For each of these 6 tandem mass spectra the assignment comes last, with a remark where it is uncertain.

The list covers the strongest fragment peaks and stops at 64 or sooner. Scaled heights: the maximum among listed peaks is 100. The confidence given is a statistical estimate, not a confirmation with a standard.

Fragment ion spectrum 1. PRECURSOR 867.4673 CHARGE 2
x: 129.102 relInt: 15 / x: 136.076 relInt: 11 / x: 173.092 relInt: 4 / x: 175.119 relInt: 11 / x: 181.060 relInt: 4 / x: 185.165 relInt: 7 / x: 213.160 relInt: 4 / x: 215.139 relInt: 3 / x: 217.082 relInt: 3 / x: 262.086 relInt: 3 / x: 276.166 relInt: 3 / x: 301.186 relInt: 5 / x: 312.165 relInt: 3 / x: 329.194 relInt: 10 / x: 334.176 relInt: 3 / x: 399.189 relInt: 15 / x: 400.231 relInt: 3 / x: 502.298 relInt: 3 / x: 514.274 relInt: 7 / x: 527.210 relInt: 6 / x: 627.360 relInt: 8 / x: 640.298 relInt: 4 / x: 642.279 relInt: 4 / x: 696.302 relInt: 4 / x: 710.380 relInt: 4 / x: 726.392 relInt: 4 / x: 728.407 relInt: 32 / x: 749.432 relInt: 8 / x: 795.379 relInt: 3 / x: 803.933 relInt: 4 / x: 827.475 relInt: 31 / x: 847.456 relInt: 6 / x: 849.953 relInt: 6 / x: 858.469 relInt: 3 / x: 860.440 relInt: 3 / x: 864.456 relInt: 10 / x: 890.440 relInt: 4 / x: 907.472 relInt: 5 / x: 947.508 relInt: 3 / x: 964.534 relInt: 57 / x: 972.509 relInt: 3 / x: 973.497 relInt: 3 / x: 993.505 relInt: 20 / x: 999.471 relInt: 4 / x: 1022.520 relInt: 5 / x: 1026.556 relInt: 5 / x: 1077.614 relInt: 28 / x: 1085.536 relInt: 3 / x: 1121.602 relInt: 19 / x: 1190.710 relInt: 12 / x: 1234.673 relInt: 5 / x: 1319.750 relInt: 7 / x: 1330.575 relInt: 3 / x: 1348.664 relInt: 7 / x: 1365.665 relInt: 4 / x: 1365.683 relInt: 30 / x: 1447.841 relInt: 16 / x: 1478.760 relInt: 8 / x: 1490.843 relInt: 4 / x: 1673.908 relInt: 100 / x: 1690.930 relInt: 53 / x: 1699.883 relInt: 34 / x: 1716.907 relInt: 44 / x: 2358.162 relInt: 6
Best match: (carb)-QDKELLHVTLNAPGR
Confidence: 75%
Also possible: QDK(carb)ELLHVTLNAPGR (10%); something else (15%)
Same sequence; the site is what is uncertain.
Fragment ions (top candidate):
y1 175.119
y3-NH3 312.165
y3 329.194
y4 400.231
y5 514.274
b4-NH3 527.210
y6 627.360
b5-NH3 640.298
y7 728.407
y8 827.475
precursor-H2O(2+) 858.469
b7-NH3 890.440
b7 907.472
y9-NH3 947.508
y9 964.534
y10 1077.614
y11 1190.710
y12 1319.750
y13 1447.841

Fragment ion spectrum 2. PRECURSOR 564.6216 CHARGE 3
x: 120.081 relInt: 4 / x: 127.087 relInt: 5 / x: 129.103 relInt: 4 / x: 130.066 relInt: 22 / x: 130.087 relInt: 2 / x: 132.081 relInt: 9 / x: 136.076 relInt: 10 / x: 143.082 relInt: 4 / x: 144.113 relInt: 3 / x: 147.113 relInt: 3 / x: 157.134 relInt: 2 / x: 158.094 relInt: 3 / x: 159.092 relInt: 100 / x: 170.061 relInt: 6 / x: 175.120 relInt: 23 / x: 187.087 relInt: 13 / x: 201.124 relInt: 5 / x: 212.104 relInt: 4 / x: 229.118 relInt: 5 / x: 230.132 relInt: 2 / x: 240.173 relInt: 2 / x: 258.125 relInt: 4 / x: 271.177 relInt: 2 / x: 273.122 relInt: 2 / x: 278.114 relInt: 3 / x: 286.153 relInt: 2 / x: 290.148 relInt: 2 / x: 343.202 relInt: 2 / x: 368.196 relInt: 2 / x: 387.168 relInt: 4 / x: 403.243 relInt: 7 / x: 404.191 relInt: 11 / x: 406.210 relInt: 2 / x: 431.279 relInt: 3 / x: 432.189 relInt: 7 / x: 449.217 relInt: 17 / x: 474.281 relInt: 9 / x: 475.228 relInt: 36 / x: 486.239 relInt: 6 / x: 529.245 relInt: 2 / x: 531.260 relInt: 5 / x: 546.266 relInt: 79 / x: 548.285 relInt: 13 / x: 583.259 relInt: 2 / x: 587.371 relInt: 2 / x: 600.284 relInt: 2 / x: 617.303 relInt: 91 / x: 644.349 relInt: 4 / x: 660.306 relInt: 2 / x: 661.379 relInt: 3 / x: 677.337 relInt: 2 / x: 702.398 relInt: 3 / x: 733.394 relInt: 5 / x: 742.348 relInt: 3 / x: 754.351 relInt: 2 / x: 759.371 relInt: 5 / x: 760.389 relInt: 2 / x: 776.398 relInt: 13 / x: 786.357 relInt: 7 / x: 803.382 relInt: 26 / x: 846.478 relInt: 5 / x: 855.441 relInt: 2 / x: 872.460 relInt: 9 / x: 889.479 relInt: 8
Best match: YNK(carb)VIDIWAAANDR
Confidence: 85%
Also possible: (carb)-YNKVIDIWAAANDR (5%)
Same sequence; the site is what is uncertain.
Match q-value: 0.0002 | From protein: DNA-directed RNA polymerase subunit beta' (rpoC, A0A7H8UAG5)
Fragment ions (top candidate):
imm(Y) 136.076
internal-AA 143.082
y1-NH3 158.094
imm(W) 159.092
y1 175.120
internal-ID-CO 201.124
internal-ID 229.118
internal-WA-CO 230.132
internal-WA 258.125
internal-K(carb)V 271.177
y2-NH3 273.122
b2 278.114
internal-NK(carb) 286.153
y2 290.148
y3-NH3 387.168
y3 404.191
b3-NH3 432.189
b3 449.217
y4 475.228
internal-DIWA 486.239
b4-NH3 531.260
y5 546.266
b4 548.285
y6 617.303
b5-NH3 644.349
b13(2+) 759.371
b6 776.398
y7-NH3 786.357
y7 803.382
b7-NH3 872.460
b7 889.479

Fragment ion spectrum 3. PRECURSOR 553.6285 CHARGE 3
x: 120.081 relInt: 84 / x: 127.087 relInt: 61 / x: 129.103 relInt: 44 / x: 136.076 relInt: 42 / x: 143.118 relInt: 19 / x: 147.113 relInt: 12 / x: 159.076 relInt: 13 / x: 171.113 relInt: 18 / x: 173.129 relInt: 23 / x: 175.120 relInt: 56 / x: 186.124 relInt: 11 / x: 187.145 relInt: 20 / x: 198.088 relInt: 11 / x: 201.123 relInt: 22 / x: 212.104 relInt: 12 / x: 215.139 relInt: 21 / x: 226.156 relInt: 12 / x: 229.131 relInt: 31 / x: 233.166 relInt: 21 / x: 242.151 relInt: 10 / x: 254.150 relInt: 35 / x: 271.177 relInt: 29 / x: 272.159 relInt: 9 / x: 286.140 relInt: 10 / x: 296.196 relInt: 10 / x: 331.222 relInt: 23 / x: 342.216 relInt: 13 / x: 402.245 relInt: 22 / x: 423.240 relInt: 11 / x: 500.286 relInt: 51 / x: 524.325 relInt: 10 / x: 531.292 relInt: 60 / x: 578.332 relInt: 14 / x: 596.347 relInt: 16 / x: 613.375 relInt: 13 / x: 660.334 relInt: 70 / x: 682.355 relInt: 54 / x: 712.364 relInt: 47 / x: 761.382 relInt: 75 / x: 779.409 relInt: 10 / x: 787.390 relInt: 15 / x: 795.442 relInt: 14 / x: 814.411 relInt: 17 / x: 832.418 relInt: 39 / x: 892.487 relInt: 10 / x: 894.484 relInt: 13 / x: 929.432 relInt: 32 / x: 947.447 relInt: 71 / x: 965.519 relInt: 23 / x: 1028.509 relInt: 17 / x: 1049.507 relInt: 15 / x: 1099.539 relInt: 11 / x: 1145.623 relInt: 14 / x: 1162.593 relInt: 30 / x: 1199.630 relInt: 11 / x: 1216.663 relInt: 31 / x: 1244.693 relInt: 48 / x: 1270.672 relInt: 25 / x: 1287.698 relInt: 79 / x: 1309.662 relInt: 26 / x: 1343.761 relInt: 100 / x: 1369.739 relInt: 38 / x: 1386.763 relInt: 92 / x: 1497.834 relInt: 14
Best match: GK(carb)ITVAVDATEEQVR
Confidence: 80%
Also possible: (carb)-GKITVAVDATEEQVR (10%)
Same sequence; the site is what is uncertain.
Fragment ions (top candidate):
y1 175.120
b2-NH3 212.104
b2 229.131
internal-AVD 286.140
b3 342.216
y3 402.245
b10(2+) 500.286
b5-H2O 524.325
y4 531.292
b6-NH3 596.347
b6 613.375
y5 660.334
y6 761.382
y7-H2O 814.411
y7 832.418
y8-H2O 929.432
y8 947.447
y9-H2O 1028.509
y10-H2O 1099.539

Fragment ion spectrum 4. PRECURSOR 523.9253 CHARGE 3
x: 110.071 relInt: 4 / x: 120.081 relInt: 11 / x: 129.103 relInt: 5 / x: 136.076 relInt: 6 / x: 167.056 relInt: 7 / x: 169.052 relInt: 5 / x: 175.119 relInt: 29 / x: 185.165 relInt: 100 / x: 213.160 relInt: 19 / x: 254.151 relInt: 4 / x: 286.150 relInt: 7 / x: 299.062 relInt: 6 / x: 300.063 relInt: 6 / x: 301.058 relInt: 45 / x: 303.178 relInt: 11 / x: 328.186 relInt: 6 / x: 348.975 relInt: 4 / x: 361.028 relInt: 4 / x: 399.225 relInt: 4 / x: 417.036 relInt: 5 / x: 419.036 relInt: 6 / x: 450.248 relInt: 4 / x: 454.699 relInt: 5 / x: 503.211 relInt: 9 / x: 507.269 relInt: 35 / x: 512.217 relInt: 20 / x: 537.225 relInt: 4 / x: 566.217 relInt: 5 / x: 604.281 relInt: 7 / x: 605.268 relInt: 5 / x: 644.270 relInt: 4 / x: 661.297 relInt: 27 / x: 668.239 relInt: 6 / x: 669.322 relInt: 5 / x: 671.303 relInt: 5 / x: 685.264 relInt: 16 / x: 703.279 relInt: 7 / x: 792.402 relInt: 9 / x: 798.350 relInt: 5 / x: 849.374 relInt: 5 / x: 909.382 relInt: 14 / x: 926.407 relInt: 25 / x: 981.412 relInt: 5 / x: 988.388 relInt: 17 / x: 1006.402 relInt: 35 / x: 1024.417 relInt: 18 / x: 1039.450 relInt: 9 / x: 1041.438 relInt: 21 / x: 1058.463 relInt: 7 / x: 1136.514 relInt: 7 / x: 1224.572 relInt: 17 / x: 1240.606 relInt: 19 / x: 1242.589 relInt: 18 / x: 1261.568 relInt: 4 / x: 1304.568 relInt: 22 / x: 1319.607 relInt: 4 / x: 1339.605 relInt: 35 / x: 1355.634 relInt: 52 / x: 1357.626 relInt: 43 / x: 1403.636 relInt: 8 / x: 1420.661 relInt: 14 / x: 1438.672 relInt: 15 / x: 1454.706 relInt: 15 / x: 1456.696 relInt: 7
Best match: LVDAINQLGDGFQR with an aluminium ion in place of three protons (+23.958 Da) (unlocalised)
Confidence: 90%
Fragment ions:
imm(F) 120.081
y1 175.119
a2 185.165
b2 213.160
y2-NH3 286.150
y2 303.178
b3 328.186
b4 399.225
y3 450.248
y4 507.269
y6-H2O 685.264
y6 703.279
y7-H2O 798.350
y8-H2O 926.407
y9-NH3 1041.438
y9 1058.463
y11-H2O 1224.572
y11 1242.589
y12-H2O 1339.605
y12 1357.626
y13-H2O 1438.672
y13 1456.696

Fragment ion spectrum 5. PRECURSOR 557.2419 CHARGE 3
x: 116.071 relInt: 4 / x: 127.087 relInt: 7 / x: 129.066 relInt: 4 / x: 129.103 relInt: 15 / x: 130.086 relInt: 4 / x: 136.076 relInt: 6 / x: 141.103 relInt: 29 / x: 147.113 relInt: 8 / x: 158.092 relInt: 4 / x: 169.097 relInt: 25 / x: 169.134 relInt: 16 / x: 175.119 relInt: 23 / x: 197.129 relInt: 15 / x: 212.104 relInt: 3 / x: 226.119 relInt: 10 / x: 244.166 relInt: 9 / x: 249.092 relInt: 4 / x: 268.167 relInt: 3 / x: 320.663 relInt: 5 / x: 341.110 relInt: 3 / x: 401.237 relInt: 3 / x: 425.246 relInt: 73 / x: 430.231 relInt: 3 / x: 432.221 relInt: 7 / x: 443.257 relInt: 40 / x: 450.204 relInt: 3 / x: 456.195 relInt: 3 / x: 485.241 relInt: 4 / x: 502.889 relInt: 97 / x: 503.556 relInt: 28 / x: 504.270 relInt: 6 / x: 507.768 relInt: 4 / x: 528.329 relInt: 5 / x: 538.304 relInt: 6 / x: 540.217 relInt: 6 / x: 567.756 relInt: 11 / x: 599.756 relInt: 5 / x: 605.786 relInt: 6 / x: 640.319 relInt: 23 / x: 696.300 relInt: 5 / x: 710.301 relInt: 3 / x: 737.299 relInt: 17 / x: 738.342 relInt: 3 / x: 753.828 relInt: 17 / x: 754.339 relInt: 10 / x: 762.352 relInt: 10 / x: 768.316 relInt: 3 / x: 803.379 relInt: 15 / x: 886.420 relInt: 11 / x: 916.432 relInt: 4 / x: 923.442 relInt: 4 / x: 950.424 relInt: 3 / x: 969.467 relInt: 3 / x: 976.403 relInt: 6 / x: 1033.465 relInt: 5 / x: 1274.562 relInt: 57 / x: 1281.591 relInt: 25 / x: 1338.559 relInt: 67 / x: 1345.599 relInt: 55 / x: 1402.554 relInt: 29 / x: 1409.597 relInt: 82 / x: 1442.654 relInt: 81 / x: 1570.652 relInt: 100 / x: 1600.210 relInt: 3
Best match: VPAGM(ox)TM(diox)MYHAQER
Confidence: 35%
Also possible: VPAGM(ox)TMM(diox)YHAQER (30%); VPAGMTM(diox)M(ox)YHAQER (25%)
Same sequence; the site is what is uncertain.
Fragment ions (top candidate):
imm(Y) 136.076
y1-NH3 158.092
a2 169.134
y1 175.119
b2 197.129
internal-PAG 226.119
b3 268.167
y5(2+) 320.663
y3 432.221
y4-H2O 485.241
y8-H2O(2+) 540.217
y9(2+) 599.756
y5 640.319
y12(2+) 737.299
y6 803.379
y11-CH4SO 1338.559
y11 1402.554
y12-CH4SO 1409.597
y13 1570.652

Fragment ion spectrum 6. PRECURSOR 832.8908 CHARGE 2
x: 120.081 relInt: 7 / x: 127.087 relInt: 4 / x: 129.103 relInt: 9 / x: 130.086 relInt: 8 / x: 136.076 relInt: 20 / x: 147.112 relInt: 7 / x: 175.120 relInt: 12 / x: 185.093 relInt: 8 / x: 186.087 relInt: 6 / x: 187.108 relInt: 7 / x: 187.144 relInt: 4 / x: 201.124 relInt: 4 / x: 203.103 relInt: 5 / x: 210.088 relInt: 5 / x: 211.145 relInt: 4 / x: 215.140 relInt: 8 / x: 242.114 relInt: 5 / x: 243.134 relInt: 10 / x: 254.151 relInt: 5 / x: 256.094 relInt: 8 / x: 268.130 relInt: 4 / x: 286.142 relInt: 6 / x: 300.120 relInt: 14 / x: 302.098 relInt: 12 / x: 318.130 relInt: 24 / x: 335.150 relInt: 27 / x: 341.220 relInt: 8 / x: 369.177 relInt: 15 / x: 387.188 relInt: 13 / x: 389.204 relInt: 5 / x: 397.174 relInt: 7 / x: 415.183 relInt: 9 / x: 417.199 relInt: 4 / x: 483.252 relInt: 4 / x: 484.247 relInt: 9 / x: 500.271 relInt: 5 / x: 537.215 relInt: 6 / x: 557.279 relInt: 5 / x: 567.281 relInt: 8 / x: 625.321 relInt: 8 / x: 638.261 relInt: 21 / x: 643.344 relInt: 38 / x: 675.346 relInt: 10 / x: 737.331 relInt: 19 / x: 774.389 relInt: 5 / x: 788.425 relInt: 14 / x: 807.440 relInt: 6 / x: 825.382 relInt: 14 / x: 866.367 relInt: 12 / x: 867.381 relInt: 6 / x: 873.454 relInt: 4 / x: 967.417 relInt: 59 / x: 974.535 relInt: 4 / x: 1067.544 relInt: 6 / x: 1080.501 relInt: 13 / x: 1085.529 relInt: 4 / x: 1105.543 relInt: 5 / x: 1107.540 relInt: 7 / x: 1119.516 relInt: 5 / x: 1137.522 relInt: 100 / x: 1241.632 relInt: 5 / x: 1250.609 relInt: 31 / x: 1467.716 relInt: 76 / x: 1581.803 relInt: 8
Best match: ES(fo)GLLGLTEVTSDC(cam)R
Confidence: 50%
Also possible: (fo)-ESGLLGLTEVTSDC(cam)R (35%); something else (15%)
Same sequence; the site is what is uncertain.
Fragment ions (top candidate):
y1 175.120
internal-LT-CO 187.144
internal-VT 201.124
internal-LT 215.140
internal-S(fo)GL-H2O 268.130
internal-S(fo)GL 286.142
b3 302.098
y2 335.150
internal-GLLG 341.220
a4 387.188
b4-H2O 397.174
b4 415.183
internal-EVTS 417.199
y4 537.215
b6-H2O 567.281
y5 638.261
y6 737.331
y7 866.367
y8 967.417
y9 1080.501
y10-H2O 1119.516
y10 1137.522
y11 1250.609

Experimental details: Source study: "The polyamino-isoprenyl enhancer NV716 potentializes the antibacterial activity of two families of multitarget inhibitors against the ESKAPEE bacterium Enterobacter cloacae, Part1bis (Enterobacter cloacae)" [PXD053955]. Source species: Enterobacter cloacae. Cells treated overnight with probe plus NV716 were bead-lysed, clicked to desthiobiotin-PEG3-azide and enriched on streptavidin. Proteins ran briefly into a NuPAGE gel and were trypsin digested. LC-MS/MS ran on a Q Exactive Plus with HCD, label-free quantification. Proteins were proteolysed with trypsin. Measurements were performed with Q Exactive Plus as the instrument. The peak lists were processed by MaxQuant, which moves fragments of known charge to their 1+ m/z.